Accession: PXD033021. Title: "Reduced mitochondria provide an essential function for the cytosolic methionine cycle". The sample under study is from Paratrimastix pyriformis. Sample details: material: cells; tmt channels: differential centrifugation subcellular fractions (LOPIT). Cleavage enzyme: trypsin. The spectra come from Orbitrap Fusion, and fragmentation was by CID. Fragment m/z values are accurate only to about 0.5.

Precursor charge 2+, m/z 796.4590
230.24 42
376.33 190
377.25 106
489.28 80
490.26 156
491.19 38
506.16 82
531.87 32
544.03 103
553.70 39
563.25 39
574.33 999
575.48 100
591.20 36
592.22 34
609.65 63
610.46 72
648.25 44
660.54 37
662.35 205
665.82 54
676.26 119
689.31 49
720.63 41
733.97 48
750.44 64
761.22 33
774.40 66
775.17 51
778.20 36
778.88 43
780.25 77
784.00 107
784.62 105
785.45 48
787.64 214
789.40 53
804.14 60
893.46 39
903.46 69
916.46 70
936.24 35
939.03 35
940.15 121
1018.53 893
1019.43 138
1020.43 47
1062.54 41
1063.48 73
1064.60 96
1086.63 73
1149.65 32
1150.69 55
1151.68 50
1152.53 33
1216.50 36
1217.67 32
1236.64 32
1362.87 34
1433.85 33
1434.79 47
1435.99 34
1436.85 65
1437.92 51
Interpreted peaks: y1 +K(tmt) = 376.33; y3 +PT = 574.33; y4 +D = 689.31; y6 +LN = 916.46; y8 +GI = 1086.63; y8++ = 544.03; b2 +(tmt)-FE = 506.16; b3 +G = 563.25; b4 +I = 676.26; b5 +L = 789.40; b6 +N = 903.46; b7 +D = 1018.53; b9 +PT = 1216.50; a4 = 648.25; parent-H2O++ = 787.64; y3 13C = 575.48; b7 13C = 1019.43; b9 13C = 1217.67
Peptide call: (tmt)-FEGILNDPTK(tmt) (prob. 0.99)
Modifications: a TMT 6/10/11-plex tag on the N-terminus and a TMT 6/10/11-plex tag on K10
Monoisotopic mass: 1590.9023 Da
Error: +0.7 ppm
Matched intensity: 55%
Bonds covered: 7 of 9
Protein's organism: Paratrimastix pyriformis